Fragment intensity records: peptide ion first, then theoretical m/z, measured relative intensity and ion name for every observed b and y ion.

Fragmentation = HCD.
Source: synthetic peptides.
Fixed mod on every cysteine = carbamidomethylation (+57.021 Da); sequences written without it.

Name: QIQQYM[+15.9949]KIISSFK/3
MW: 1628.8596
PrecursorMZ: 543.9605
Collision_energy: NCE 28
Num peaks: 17
147.113 30 y1
242.150 24 b2
294.181 20 y2
370.208 4 b3
381.213 6 y3
411.758 18 y7^2
468.245 77 y4
485.276 27 y8^2
566.807 47 y9^2
581.329 100 y5
630.836 56 y10^2
694.413 32 y6
694.866 64 y11^2
751.408 16 y12^2
822.508 18 y7
969.544 4 y8
1132.607 5 y9

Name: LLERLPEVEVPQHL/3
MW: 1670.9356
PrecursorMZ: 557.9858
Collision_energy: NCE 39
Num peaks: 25
132.102 3 y1
227.175 8 b2
247.640 10 y4^2
256.663 1 b4^2
269.161 100 y2
297.174 1 y5^2
313.205 1 b5^2
356.218 2 b3
361.732 2 b6^2
397.219 5 y3
426.253 2 b7^2
494.272 51 y4
512.319 20 b4
524.277 1 y9^2
593.341 9 y5
625.403 9 b5
658.870 1 y11^2
722.383 2 y6
723.391 3 y12^2
779.933 1 y13^2
821.452 2 y7
851.499 46 b7
950.567 9 b8
1079.609 16 b9
1160.631 1 y10

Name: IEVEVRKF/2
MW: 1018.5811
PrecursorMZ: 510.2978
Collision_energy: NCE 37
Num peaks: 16
166.086 4 y1
243.134 54 b2
275.179 1 y4^2
294.181 6 y2
339.700 2 y5^2
342.202 3 b3
389.235 9 y6^2
450.282 9 y3
453.756 3 y7^2
471.245 1 b4
549.351 51 y4
678.393 52 y5
726.414 1 b6
777.462 100 y6
854.509 1 b7
906.504 57 y7

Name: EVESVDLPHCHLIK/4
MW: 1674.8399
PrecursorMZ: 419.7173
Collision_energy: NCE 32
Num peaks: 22
147.113 23 y1
229.118 9 b2
260.197 13 y2
269.815 1 y6^3
302.166 2 y7^3
335.689 1 y5^2
339.860 1 y8^3
358.161 1 b3
373.281 5 y3
378.203 1 y9^3
404.218 31 y6^2
445.193 1 b4
452.745 100 y7^2
509.287 13 y8^2
510.340 5 y4
566.800 29 y9^2
616.334 5 y10^2
659.850 2 y11^2
670.370 19 y5
807.429 12 y6
904.482 21 y7
1132.593 1 y9

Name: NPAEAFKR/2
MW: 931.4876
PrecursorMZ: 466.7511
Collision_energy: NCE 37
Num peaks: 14
175.119 42 y1
212.103 26 b2
261.163 3 y4^2
283.140 9 b3
303.214 7 y2
325.685 3 y5^2
361.203 9 y6^2
409.730 74 y7^2
412.183 3 b4
450.282 20 y3
521.319 77 y4
650.362 99 y5
721.399 100 y6
818.452 23 y7

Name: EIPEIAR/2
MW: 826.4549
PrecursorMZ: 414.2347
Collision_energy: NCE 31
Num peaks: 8
175.119 14 y1
243.134 7 b2
246.156 6 y2
293.171 100 y5^2
340.187 2 b3
359.240 28 y3
488.283 29 y4
585.336 91 y5

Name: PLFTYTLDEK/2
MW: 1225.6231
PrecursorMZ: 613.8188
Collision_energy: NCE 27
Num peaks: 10
147.113 17 y1
211.144 73 b2
276.155 23 y2
358.213 21 b3
605.314 44 y5
768.377 23 y6
869.425 48 y7
951.482 13 b8
1016.494 100 y8
1129.578 19 y9

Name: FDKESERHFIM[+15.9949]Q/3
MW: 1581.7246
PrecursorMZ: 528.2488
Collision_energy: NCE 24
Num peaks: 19
147.076 24 y1
263.103 11 b2
294.112 40 y2
391.198 1 b3
407.196 6 y3
424.216 3 y6^2
446.712 3 b7^2
515.241 26 b8^2
520.240 3 b4
532.253 4 y8^2
554.264 3 y4
588.775 48 b9^2
596.774 5 y9^2
645.317 94 b10^2
660.822 18 y10^2
691.323 1 y5
718.335 14 y11^2
718.835 100 b11^2
736.315 2 b6

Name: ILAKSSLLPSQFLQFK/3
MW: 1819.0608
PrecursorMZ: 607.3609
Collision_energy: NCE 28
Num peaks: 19
147.113 8 y1
227.175 10 b2
294.181 8 y2
357.231 4 b7^2
413.773 2 b8^2
422.240 5 y3
426.307 2 b4
497.771 100 y8^2
535.324 7 y4
554.313 6 y9^2
600.372 17 b6
682.392 15 y5
713.456 44 b7
797.454 7 y14^2
810.451 11 y6
826.540 50 b8
853.996 5 y15^2
897.483 17 y7
994.536 46 y8

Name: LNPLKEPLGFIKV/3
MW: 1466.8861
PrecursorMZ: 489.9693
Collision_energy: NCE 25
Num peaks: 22
118.086 1 y1
228.134 25 b2
246.181 4 y2
253.670 1 y4^2
282.181 1 y5^2
325.187 1 b3
359.265 2 y3
387.250 2 y7^2
396.734 1 b7^2
453.276 1 b8^2
506.334 1 y4
515.818 4 y9^2
563.355 11 y5
572.360 3 y10^2
620.887 100 y11^2
676.439 1 y6
677.908 6 y12^2
695.409 1 b6
773.492 4 y7
792.461 1 b7
902.535 2 y8
1030.630 3 y9